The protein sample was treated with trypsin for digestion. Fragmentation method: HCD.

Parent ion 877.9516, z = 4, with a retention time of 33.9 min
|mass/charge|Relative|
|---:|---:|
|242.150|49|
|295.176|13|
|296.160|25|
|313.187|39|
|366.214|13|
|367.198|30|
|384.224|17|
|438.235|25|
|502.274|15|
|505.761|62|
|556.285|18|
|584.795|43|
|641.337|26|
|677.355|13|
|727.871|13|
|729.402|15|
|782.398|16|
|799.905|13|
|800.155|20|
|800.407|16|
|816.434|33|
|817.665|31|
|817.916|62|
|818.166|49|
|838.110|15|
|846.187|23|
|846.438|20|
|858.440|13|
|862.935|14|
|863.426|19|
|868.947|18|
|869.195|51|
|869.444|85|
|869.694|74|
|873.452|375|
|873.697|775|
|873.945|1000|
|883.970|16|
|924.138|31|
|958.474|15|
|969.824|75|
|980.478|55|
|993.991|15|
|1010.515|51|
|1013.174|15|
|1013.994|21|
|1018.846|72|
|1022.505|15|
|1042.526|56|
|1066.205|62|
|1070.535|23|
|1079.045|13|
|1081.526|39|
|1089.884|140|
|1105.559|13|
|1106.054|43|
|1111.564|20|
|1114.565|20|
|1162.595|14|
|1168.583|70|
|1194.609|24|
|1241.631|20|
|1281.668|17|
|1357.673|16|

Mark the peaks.
y4 502.274, y6 +NI 729.402, y7 +S 816.434, y8 +G 873.452, y9 +H 1010.515, y9 2+ 505.761, y10 +T 1111.564, y10 2+ 556.285, y11 +G 1168.583, y11 2+ 584.795, y12 +I 1281.668, y12 2+ 641.337, y17 2+ 883.970, y23 3+ 838.110, y25 3+ +EE 924.138, y26 3+ +H 969.824, y27 3+ +F 1018.846, y28 3+ +A 1042.526, y29 3+ +A 1066.205, y29 4+ 799.905, y30 3+ +A 1089.884, y30 4+ 817.665, b2 +QL 242.150, b3 +A 313.187, b4 +A 384.224, b17 2+ 993.991, b18 2+ +G 1022.505, b19 2+ +L 1079.045, b20 2+ +A 1114.565, b3-H2O 295.176, b3-NH3 296.160, b4-H2O 366.214, b4-NH3 367.198, b5-NH3 438.235, b18-NH3 2+ 1013.994, b19-NH3 2+ 1070.535, b20-H2O 2+ 1105.559, b20-NH3 2+ 1106.054, b21-NH3 2+ 1162.595, b23-NH3 2+ 1241.631, precursor-NH3 4+ 873.697, y29 4+ isotope 800.155, y29 4+ 2nd isotope 800.407, y30 4+ isotope 817.916, y30 4+ 2nd isotope 818.166, precursor-NH3 4+ isotope 873.945

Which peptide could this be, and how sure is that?
QLAAAFHEEFVVREDLMGLAIGTHGSNIQQAR
Confidence in the match: 0.99